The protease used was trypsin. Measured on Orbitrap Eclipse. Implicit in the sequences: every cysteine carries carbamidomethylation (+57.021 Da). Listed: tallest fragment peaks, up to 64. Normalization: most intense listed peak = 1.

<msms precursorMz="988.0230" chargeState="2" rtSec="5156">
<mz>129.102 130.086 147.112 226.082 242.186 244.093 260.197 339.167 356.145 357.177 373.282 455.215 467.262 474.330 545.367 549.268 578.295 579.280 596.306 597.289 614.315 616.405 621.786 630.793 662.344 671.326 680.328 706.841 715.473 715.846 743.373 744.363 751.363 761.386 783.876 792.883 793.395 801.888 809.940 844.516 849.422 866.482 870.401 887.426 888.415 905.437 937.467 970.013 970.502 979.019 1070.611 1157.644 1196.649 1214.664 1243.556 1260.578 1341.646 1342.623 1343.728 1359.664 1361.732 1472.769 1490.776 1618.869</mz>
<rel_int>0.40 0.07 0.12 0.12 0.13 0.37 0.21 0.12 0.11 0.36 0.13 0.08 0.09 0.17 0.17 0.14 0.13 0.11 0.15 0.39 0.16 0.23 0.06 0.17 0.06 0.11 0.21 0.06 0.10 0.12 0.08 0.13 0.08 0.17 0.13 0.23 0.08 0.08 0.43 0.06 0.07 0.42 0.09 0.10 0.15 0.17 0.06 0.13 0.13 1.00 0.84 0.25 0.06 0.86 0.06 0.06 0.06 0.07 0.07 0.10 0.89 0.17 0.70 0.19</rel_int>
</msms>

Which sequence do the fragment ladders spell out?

With m/z 988.0230 and charge 2+, the precursor has a neutral mass of 1974.031 Da.

y series, read from the C-terminus, starting from water plus a proton (19.018):
y1 147.112: +128.094 = K
y2 260.197: +113.085 = L/I
y3 373.282: +113.085 = L/I
y4 474.330: +101.048 = T
y5 545.367: +71.037 = A
y6 616.405: +71.038 = A
y7 715.473: +99.068 = V
y8 844.516: +129.043 = E
y10 1070.611: +226.095 = tentatively E + P, order unknown
y11 1157.644: +87.033 = S
y12 1214.664: +57.020 = G
y13 1361.732: +147.068 = F
y14 1490.776: +129.044 = E
y15 1618.869: +128.093 = K
Going from the last y ion to the whole peptide (MH+): 356.17 = a stretch that the mass alone does not identify

In the b series, reading runs from the N-terminus and begins at a proton (1.007):
b2 244.093: +243.086 = tentatively D + Q, or E + N, or G + W, order unknown
b3 357.177: +113.084 = L/I
b5 614.315: +257.138 = tentatively E + K, or R + T, order unknown
b6 761.386: +147.071 = F
b8 905.437: +144.051 = tentatively G + S, order unknown
b? 1260.578: +355.141 = a stretch that the mass alone does not identify

From these steps alone: [243.086]LKEFGS[226.095]EVAATLLK. I and L are not distinguished.

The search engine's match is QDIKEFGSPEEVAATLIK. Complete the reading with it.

243.086 = QD (calculated 243.086)
226.095 = PE (calculated 226.095)
The whole peptide comes to 1974.031 Da, against 1974.031 measured.

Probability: 99%
Fragment annotation: y1 (147.112); y2 (260.197); y3 (373.282); y4 (474.330); y5 (545.367); y6 (616.405); y7 (715.473); y8 (844.516); y10 (1070.611); y11 (1157.644); y12 (1214.664); y13 (1361.732); y14 (1490.776); y15 (1618.869); y15 2+ (809.940); y16 2+ (866.482); b2 (244.093); b3 (357.177); b5 (614.315); b6 (761.386); b8 (905.437); b11 (1260.578); b11 2+ (630.793); b12 2+ (680.328); b13 2+ (715.846); b14 2+ (751.363); b15 2+ (801.888); y1-H2O (129.102); y1-NH3 (130.086); y2-H2O (242.186); y12-H2O (1196.649); y13-H2O (1343.728); y14-H2O (1472.769); b2-H2O (226.082); b3-H2O (339.167); b4-H2O (467.262); b5-H2O (596.306); b5-NH3 (597.289); b6-H2O (743.373); b6-NH3 (744.363); b8-H2O (887.426); b8-NH3 (888.415); b11-NH3 (1243.556); b11-H2O 2+ (621.786); b12-H2O (1341.646); b12-NH3 (1342.623); b12-H2O 2+ (671.326); b13-H2O 2+ (706.841); b15-H2O 2+ (792.883); b16-H2O 2+ (849.422); precursor-H2O 2+ (979.019); internal PEE (356.145); internal PEEV (455.215)